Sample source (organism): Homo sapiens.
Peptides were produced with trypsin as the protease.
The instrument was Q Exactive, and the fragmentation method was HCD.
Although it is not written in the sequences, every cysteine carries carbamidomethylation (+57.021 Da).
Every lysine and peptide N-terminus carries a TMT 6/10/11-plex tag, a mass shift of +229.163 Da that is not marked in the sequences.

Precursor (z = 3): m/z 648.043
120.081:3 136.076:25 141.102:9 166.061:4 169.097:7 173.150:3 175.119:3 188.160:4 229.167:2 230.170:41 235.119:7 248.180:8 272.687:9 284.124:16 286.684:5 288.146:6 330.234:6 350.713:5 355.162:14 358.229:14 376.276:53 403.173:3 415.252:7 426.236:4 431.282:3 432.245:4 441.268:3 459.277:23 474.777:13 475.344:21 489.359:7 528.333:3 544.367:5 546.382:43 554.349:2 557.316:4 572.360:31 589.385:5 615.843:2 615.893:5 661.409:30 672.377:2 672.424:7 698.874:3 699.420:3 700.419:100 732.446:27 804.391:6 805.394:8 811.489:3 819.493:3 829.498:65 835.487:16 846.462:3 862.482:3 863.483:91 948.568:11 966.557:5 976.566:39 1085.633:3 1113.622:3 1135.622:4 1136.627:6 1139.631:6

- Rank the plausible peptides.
  QTIQYIHPADAVK
Probability: 0.99
Next best: none

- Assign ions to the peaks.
  136.076 → Imm-Y
141.102 → int. PA-CO
169.097 → int. PA
230.170 → intact tag
235.119 → int. HP
284.124 → int. PAD
330.234 → a1
355.162 → int. PADA
358.229 → b1
376.276 → y1
415.252 → y6(2+)
431.282 → a2
441.268 → b2-H2O
459.277 → b2
474.777 → y7-H2O(2+)
475.344 → y2
544.367 → a3
546.382 → y3
554.349 → b3-H2O
557.316 → b7(2+)
572.360 → b3
661.409 → y4
672.424 → a4
698.874 → b10(2+)
700.419 → b4
732.446 → y5
811.489 → y6-H2O
829.498 → y6
835.487 → a5
846.462 → b5-NH3
863.483 → b5
948.568 → a6
966.557 → y7
976.566 → b6
1085.633 → a7
1113.622 → b7

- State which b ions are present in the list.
  b1, b2, b3, b4, b5, b6, b7 and b10.